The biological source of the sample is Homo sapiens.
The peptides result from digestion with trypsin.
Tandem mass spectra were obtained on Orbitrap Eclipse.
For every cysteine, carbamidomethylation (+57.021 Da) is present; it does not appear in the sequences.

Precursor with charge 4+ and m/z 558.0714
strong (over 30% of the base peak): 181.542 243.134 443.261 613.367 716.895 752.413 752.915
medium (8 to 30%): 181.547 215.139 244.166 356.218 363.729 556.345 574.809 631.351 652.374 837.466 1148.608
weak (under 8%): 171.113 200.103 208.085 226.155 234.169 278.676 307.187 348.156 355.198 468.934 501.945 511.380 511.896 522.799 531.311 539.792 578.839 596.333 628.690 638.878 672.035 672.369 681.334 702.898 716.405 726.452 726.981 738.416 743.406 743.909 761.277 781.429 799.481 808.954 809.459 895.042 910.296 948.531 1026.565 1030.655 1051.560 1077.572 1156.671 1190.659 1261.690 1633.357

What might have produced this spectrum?
IELPVKHPELFEALGIAQPK
How sure: firm, 99%
Also possible: none in contention

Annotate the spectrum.
244.166 (y2) | 443.261 (y4) | 556.345 (y5) | 278.676 (y5++) | 613.367 (y6) | 307.187 (y6++) | 726.452 (y7) | 363.729 (y7++) | 243.134 (b2) | 356.218 (b3) | 1156.671 (b10) | 578.839 (b10++) | 652.374 (b11++) | 716.895 (b12++) | 752.413 (b13++) | 501.945 (b13+++) | 808.954 (b14++) | 837.466 (b15++) | 226.155 (y2-H2O) | 355.198 (y3-NH3) | 799.481 (b7-H2O) | 1026.565 (b9-NH3) | 743.406 (b13-H2O++) | 215.139 (a2) | 171.113 (LG internal) | 200.103 (AQ internal) | 348.156 (FEA internal) | 743.909 (b13-H2O++ isotope) | 752.915 (b13++ isotope) | 809.459 (b14++ isotope)